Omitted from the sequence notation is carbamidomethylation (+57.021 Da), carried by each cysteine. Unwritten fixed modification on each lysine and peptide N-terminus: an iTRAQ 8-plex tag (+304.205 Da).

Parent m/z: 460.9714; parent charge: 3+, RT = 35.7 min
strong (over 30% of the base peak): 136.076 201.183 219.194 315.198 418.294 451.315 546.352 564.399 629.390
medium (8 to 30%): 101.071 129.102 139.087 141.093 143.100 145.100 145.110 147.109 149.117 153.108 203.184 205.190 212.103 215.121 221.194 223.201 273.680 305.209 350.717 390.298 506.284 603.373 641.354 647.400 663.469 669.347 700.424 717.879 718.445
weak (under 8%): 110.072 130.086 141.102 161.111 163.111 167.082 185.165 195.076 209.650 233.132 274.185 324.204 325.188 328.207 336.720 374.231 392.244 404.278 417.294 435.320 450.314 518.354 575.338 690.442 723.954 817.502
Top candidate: LQTAVLK
Confidence: 99%
Modified residues: only the fixed ones
Monoisotopic mass: 1379.8962 Da
Mass error: -2.7 ppm
Intensity explained: 41%
Backbone bonds with an ion: 6 of 6
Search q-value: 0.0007
Protein: Caldesmon (CALD1, Q05682)
Species: Homo sapiens
Observed mass: 1379.892 Da
Residues whose order the peaks leave open: none
Peak annotations: 451.315: y1 | 418.294: b1 | 564.399: y2 | 629.390: b3-H2O | 546.352: b2 | 305.209: intact tag | 647.400: b3 | 101.071: imm Q | 663.469: y3 | 700.424: b4-H2O | 390.298: a1 | 817.502: b5 | 518.354: a2

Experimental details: The material is from Homo sapiens. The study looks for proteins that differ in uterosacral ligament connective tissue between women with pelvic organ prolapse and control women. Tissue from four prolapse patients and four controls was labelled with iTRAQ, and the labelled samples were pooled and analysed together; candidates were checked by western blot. Proteolysis: trypsin. The instrument in this experiment was Q Exactive.